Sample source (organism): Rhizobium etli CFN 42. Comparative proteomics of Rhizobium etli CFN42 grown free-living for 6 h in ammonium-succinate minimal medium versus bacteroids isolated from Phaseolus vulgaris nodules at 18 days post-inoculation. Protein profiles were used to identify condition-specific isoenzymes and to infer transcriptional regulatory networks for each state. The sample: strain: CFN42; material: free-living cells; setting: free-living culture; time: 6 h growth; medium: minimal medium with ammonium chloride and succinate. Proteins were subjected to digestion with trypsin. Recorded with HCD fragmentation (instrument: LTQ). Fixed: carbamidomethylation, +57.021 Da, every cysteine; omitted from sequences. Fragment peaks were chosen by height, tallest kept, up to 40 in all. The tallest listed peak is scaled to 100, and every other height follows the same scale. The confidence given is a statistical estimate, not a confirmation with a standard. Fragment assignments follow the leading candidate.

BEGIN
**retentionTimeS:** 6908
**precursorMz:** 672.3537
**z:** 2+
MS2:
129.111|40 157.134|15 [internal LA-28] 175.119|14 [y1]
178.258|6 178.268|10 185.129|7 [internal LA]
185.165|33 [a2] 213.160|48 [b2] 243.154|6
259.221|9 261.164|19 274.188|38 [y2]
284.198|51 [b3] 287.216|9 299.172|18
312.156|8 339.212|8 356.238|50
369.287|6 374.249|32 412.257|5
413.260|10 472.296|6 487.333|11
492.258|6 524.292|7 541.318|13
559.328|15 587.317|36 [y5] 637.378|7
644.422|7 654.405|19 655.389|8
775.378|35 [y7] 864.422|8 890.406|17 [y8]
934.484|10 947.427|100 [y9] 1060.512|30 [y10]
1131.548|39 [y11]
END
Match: VLAIGDGMPTDVR (very high, 99%)
Mods: none; Chemical formula: C57H98N16O19S; Error: +1.0 ppm; Backbone bonds with an ion: 8 of 12; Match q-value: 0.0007; From protein: Hydrolase, haloacid dehalogenase-like family protein (RHE_CH00830, Q2KBZ5); Measured neutral mass: 1342.693 Da; Order not fixed by the main ion series: V1-L2, G7-M8, P9-D11